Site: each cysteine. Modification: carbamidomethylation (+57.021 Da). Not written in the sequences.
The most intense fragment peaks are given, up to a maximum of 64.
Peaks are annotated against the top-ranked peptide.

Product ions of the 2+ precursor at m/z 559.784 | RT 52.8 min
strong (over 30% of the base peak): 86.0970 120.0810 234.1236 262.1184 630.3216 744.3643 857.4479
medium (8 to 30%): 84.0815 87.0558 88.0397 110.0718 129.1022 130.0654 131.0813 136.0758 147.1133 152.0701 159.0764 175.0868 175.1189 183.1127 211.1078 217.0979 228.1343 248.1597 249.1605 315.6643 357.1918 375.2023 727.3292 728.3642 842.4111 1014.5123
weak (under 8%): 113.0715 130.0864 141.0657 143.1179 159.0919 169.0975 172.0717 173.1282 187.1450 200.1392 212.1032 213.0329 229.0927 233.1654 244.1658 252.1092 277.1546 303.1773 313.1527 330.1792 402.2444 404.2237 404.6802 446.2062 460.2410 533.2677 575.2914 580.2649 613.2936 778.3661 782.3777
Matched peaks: a2 at 234.1236; Imm-L/I at 86.0970; y5 at 630.3216; y6 at 744.3643; b2 at 262.1184; y7 at 857.4479; Imm-F at 120.0810; int(IN) at 228.1343; b3 at 375.2023; y1 at 175.1189; a1 at 87.0558; y5^2 at 315.6643; b3-18 at 357.1918; int(IN-28) at 200.1392; y3 at 404.2237; y5-17 at 613.2936; y4 at 533.2677; int(NP) at 212.1032; y2 at 303.1773
Top hit: NFINPETQR
Confidence: 99%
Modified residues: none
Chemical formula: C48H75N15O16
Intensity explained: 56%
Bonds covered: 7 of 8
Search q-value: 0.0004
From protein: Gamma-glutamyltranspeptidase 1 (C53D5.5, Q9N5V4)
Location: 259-267
Observed mass: 1117.553 Da
Order taken from the database: N1-F2

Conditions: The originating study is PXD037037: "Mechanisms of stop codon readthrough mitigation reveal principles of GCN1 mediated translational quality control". Species listed for the study: Caenorhabditis elegans and Homo sapiens. The proteins underwent trypsin digestion. The measurements used Q Exactive HF as the mass spectrometer and HCD for fragmentation.